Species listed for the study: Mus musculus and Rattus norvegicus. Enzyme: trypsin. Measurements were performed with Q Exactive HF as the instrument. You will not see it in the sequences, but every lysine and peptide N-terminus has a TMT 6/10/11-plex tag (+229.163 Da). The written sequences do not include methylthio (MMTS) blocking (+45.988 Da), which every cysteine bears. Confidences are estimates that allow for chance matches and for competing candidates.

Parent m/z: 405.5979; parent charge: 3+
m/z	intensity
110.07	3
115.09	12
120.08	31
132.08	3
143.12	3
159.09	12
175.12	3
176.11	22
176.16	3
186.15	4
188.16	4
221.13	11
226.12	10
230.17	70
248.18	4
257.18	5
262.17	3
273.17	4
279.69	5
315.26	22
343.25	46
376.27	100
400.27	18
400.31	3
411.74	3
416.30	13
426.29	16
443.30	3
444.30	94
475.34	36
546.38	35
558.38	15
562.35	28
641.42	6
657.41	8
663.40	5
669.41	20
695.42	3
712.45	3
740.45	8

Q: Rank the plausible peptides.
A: LTPQAVK (prob. 0.99)

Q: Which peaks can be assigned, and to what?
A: y1 = 376.27, y2 = 475.34, y3 = 546.38, b1 = 343.25, b2 = 444.30, b4 = 669.41, b5 = 740.45, y4-NH3 = 657.41, b2-H2O = 426.29, a1 = 315.26, a2 = 416.30, a4 = 641.42, a5 = 712.45, int. PQ = 226.12, whole tag = 230.17